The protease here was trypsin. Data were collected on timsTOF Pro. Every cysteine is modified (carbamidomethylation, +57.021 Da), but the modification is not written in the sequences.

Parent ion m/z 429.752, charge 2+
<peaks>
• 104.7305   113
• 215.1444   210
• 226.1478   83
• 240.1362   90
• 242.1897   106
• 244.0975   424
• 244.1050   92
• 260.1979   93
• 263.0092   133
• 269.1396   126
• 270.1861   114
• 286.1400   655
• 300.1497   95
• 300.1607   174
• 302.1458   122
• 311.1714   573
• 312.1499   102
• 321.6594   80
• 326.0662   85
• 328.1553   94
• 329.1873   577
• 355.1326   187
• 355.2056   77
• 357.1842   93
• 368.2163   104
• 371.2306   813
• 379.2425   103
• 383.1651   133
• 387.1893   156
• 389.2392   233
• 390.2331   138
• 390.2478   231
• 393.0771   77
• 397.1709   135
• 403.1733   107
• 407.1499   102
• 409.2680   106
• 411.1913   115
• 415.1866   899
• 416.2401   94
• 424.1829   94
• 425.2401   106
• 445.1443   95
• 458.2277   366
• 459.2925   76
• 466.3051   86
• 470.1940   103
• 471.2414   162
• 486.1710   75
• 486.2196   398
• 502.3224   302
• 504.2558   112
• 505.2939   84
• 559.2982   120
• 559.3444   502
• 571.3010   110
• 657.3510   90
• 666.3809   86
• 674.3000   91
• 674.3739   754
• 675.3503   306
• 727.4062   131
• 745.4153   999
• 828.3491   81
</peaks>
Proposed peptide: LADGLELK (0.99)
Mods: none | Matched intensity: 42% | Precursor neutral mass: 857.489 Da
Matched peaks:
745.4153: y7
415.1866: internal-DGLE
371.2306: y3-18
674.3739: y6
286.1400: internal-DGL
559.3444: y5
502.3224: y4
389.2392: y3
300.1607: b3
727.4062: y7-18
260.1979: y2
657.3510: y6-17